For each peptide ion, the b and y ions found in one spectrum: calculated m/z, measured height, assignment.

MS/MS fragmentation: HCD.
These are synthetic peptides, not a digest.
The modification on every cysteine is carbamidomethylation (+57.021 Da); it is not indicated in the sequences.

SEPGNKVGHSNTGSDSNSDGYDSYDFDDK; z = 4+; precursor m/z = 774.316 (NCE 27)
147.11 0.09 y1 / 189.09 0.42 y3(2+)
217.08 0.44 b2 / 262.14 0.22 y2
377.17 0.18 y3 / 497.24 0.03 b10(2+)
502.70 0.03 y8(2+) / 524.24 0.24 y4
554.26 0.03 b11(2+) / 584.23 0.06 y9(2+)
585.92 0.05 b18(3+) / 633.30 0.06 b13(2+)
639.26 0.41 y5 / 643.27 0.04 b20(3+)
676.81 0.04 b14(2+) / 712.36 0.03 b7
734.33 0.18 b15(2+) / 777.84 0.21 b16(2+)
802.33 0.40 y6 / 819.33 0.17 b24(3+)
834.86 0.31 b17(2+) / 878.38 0.11 b18(2+)
889.36 0.56 y7 / 935.89 0.21 b19(2+)
964.40 0.48 b20(2+) / 1004.38 1.00 y8
1167.45 0.14 y9 / 1224.47 0.23 y10
1339.50 0.10 y11

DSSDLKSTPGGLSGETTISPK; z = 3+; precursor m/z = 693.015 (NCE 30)
147.11 0.22 y1 / 203.07 0.28 b2
244.17 0.47 y2 / 331.20 0.69 y3
405.13 0.15 b4 / 444.28 0.07 y4
460.24 0.07 y9(2+) / 518.21 0.12 b5
523.24 0.07 b11(2+) / 545.33 0.18 y5
579.79 0.09 b12(2+) / 622.33 0.32 y13(2+)
646.38 0.39 y6 / 733.34 0.32 b7
775.42 0.23 y7 / 780.42 0.25 y16(2+)
817.38 0.12 b17(2+) / 832.44 0.70 y8
834.38 0.27 b8 / 894.47 0.08 y18(2+)
917.44 0.08 b19(2+) / 919.47 1.00 y9
1032.56 0.07 y10 / 1045.48 0.42 b11
1146.60 0.09 y12 / 1158.56 0.06 b12
1243.65 0.07 y13

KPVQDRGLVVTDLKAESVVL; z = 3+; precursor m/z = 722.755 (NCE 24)
132.10 0.44 y1 / 226.15 0.10 b2
231.17 0.71 y2 / 325.22 0.05 b3
362.71 0.03 b6(2+) / 447.76 0.09 b8(2+)
497.30 0.23 b9(2+) / 546.83 0.33 b10(2+)
597.35 0.16 b11(2+) / 617.35 0.18 y6
654.87 0.50 b12(2+) / 711.41 0.62 b13(2+)
775.46 0.32 b14(2+) / 810.98 0.18 b15(2+)
875.50 0.34 b16(2+) / 968.55 1.00 b18(2+)
971.05 0.08 y18(2+) / 993.58 0.07 b9
1018.08 0.65 b19(2+) / 1019.58 0.41 y19(2+)
1074.60 0.06 y10 / 1092.65 0.05 b10

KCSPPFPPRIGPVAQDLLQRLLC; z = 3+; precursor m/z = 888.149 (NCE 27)
179.05 0.25 y1 / 289.13 0.24 b2
292.13 0.07 y2 / 376.16 0.21 b3
689.38 0.07 y5 / 717.34 0.14 b6
874.45 0.18 b16(2+) / 915.54 0.10 y7
973.55 0.35 y17(2+) / 1095.61 0.32 y19(2+)
1144.14 1.00 y20(2+) / 1187.66 0.76 y21(2+)
1267.67 0.38 y22(2+)

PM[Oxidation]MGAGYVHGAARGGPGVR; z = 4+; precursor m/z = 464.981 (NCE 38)
175.12 0.60 y1 / 245.10 0.23 b2
345.52 0.42 y11(3+) / 378.55 0.06 y12(3+)
420.74 0.11 y9(2+) / 428.26 0.10 y4
449.25 1.00 y10(2+) / 451.91 0.07 y14(3+)
517.78 0.89 y11(2+) / 542.30 0.15 y6
561.22 0.04 b6 / 567.32 0.41 y12(2+)
648.85 0.09 y13(2+) / 677.36 0.40 y14(2+)
712.88 0.17 y15(2+) / 741.39 0.52 y16(2+)
806.91 0.08 y17(2+)